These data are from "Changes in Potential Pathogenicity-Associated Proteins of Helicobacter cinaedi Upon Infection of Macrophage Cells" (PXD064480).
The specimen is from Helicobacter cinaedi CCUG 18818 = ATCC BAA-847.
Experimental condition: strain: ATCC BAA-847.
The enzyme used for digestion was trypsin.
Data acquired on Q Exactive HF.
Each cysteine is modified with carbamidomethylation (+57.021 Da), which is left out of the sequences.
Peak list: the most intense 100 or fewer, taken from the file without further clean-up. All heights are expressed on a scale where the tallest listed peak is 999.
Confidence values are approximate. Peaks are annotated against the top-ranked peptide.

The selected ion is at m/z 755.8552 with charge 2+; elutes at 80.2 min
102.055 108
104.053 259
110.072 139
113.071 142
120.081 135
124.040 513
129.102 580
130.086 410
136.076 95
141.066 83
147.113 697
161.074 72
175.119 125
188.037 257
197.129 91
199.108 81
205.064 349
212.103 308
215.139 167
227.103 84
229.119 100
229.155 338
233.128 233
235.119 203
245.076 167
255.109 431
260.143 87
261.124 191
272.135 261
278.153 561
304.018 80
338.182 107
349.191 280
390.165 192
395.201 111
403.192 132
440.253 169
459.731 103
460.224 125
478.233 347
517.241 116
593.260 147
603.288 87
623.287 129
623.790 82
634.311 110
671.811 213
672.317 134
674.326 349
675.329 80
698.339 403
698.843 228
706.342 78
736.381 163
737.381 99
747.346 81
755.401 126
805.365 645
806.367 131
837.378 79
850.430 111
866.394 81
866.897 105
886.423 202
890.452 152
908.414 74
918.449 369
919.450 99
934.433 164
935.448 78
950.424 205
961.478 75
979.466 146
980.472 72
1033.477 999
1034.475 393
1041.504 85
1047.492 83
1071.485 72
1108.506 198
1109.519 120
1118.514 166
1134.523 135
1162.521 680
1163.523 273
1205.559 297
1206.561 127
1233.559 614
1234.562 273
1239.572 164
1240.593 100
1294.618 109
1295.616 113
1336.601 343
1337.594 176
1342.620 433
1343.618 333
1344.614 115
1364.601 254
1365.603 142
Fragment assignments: Imm-E = 102.055; Imm-M = 104.053; y1-H2O = 129.102; y1-NH3 = 130.086; Imm-Y = 136.076; y1 = 147.113; int ID = 229.119; int DE = 245.076; b2-NH3 = 255.109; y2-H2O = 260.143; y2-NH3 = 261.124; b2 = 272.135; y2 = 278.153; y3 = 349.191; b8++ = 459.731; y4-H2O = 460.224; y4 = 478.233; b9++ = 517.241; y5 = 593.260; b5 = 603.288; b6 = 674.326; b6 M+1 = 675.329; y12++ = 698.339; y12++ M+1 = 698.843; y6 = 706.342; prec-NH3++ = 747.346; b7 = 805.365; b7 M+1 = 806.367; y7 = 837.378; a8 = 890.452; y8 = 908.414; b8 = 918.449; b8 M+1 = 919.450; b9 = 1033.477; b9 M+1 = 1034.475; y9 = 1071.485; a10 = 1134.523; b10 = 1162.521; b10 M+1 = 1163.523; a11 = 1205.559; a11 M+1 = 1206.561; b11 = 1233.559; b11 M+1 = 1234.562; y11 = 1239.572; a12 = 1336.601; a12 M+1 = 1337.594; b12 = 1364.601; b12 M+1 = 1365.603
Potential peptides:
1. DRPAYAMIDEAMK - 99%
Mods: none; Formula: C64H103N17O21S2; Calculated mass: 1509.6956 Da; Mass error: +0.2 ppm; Share of listed intensity explained: 61%; Backbone bonds with an ion: 11 of 12; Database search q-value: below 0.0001; Protein match: Cysteine synthase (cysK_2, A0AAI8QFI1); Protein positions: 41-53; Neutral mass: 1509.696 Da